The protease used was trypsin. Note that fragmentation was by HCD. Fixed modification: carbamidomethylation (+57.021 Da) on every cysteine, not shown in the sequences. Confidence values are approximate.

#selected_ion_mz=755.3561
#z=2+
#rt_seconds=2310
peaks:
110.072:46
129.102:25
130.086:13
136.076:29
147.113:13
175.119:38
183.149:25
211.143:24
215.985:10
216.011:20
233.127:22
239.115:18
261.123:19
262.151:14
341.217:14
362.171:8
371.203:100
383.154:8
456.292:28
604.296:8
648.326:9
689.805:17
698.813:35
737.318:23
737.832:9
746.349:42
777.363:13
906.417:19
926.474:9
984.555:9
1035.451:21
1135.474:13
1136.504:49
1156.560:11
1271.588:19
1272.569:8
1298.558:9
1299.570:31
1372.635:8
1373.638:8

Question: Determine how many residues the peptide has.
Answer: 13 residues in total.

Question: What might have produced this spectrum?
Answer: HTDTEMTGYVVTR (prob. 99%)

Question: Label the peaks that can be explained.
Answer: 175.119 is y1 | 926.474 is y8 | 1156.560 is y10 | 1271.588 is y11 | 1372.635 is y12 | 239.115 is b2 | 1135.474 is b10 | 456.292 is y4-H2O | 746.349 is precursor-H2O^2+ | 110.072 is immonium H | 136.076 is immonium Y | 1373.638 is y12 13C

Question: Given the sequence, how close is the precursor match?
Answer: The mass error is +3.1 ppm, as the calculated m/z is 755.3537.